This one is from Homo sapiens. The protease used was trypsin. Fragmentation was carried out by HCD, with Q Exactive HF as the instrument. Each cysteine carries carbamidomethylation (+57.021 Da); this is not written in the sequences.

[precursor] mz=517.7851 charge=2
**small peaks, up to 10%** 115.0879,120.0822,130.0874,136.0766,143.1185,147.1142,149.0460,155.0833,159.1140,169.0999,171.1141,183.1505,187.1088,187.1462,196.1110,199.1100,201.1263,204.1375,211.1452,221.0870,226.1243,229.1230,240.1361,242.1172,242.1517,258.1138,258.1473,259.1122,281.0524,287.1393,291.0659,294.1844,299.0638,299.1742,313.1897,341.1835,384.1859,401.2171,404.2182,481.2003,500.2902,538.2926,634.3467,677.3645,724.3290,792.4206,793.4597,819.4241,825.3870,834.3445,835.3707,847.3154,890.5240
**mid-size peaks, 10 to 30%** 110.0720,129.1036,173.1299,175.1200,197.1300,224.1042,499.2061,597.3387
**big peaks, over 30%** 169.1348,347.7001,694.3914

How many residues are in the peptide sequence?
10 residues in total.

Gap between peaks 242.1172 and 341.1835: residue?
The two peaks differ by 99.0663; this matches valine (V), residue mass 99.0684.

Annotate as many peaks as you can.
175.12 (y1 +R); 401.22 (y3 +PE); 500.29 (y4 +V); 597.34 (y5 +P); 299.17 (y5++); 694.39 (y6 +P); 347.70 (y6++); 793.46 (y7 +V); 890.52 (y8 +P); 242.12 (b3 +GSP); 341.18 (b4 +V); 287.14 (y2-NH3); 384.19 (y3-NH3); 677.36 (y6-NH3); 224.10 (b3-H2O); 313.19 (a4); 169.13 (int(PV-CO)); 197.13 (int(PV)); 294.18 (int(PVP))

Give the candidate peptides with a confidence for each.
GSPVPPVPER
Confidence: confident, 99%

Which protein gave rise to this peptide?
Protein FAM83H (FAM83H, Q6ZRV2), residues 913 to 922.

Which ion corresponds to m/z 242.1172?
The peak at m/z 242.1172 is assigned to b3, which represents the first 3 residues (GSP), charge 1+.

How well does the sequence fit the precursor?
Computed m/z 517.7851, giving 0.0 ppm error.